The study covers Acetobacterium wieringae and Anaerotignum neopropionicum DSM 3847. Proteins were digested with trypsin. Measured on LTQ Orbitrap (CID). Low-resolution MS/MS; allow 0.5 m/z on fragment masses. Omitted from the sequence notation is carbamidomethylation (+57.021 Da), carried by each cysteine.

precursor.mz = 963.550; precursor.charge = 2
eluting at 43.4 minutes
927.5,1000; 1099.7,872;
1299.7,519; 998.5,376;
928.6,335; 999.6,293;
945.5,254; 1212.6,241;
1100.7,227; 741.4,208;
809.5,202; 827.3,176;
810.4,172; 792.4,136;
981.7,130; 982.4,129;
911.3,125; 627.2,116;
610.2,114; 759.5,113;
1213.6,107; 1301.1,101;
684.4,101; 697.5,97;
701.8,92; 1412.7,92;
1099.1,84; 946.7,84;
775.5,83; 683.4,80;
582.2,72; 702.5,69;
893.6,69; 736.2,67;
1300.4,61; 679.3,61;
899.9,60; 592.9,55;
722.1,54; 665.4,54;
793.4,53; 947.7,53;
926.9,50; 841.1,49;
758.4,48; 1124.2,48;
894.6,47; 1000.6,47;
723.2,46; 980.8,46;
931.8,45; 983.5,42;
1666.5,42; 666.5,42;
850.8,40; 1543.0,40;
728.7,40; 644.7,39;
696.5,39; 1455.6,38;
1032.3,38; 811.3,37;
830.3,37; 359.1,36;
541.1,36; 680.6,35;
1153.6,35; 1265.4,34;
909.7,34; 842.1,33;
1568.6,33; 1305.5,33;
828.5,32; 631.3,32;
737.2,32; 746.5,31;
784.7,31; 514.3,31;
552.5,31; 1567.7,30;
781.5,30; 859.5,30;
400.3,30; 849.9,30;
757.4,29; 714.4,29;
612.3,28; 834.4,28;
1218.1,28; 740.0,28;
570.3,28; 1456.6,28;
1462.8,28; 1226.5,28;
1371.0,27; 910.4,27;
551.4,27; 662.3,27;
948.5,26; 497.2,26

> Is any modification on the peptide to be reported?
None.

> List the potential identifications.
NIDGNLSITAPSVTAIVLK (99%)

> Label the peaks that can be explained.
y9 (927.5), y11 (1099.7), y13 (1299.7), y10 (998.5), y9 iso1 (928.6), y12 (1212.6), y11 iso1 (1100.7), b8-18 (809.5), b8 (827.3), y16^2 (792.4), y10-17 or b10-18 (981.7), b9-17 (911.3), b6 (627.2), b6-17 (610.2), y12 iso1 (1213.6), y14 (1412.7), y3 (359.1), y9-18 (909.7), b16 iso1 (1568.6), b8 iso1 (828.5), b5 (514.3), b16 (1567.7), b4 (400.3), b7 (714.4), b5-17 (497.2)